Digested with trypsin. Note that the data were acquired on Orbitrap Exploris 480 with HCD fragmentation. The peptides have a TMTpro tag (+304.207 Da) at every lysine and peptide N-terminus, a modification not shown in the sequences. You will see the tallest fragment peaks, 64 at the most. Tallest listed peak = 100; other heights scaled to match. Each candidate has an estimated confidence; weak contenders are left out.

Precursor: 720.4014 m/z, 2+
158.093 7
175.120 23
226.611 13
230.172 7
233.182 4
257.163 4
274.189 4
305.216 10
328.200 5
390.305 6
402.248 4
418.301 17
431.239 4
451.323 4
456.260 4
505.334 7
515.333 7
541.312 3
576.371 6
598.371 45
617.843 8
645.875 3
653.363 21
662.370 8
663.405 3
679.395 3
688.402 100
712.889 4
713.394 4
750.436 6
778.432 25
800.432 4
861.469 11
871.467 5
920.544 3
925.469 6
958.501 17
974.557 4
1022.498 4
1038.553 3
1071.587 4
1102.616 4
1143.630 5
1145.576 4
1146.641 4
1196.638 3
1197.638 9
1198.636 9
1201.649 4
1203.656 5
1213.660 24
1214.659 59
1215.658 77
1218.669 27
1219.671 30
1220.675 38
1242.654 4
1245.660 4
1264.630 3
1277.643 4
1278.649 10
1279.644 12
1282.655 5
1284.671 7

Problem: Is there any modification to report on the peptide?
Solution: Yes, modified as follows: oxidation on M6.

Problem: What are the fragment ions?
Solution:
y1 175.120
y2 274.189
y3 402.248
y4 515.333
y5 662.370
y9 1022.498
b1 418.301
b2 505.334
b3 576.371
b4 663.405
b5 778.432
b6 925.469
b7 1038.553
y1-NH3 158.093
y2-NH3 257.163
y5-CH4SO 598.371
y6-CH4SO 713.394
y7-CH4SO 800.432
y8-CH4SO 871.467
y9-CH4SO 958.501
b6-CH4SO 861.469
b7-CH4SO 974.557
b8-CH4SO 1102.616
a1 390.305
a5 750.436
parent-CH4SO++ 688.402
whole tag 305.216

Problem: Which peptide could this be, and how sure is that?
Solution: LSASDM[Oxidation]LQVR - 99%

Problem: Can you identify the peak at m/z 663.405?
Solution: It is b4 at m/z 663.405: the first 4 residues (LSAS), charge 1+.

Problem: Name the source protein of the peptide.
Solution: WD repeat-containing protein 48 (Wdr48, Q8BH57), residues 585 to 594.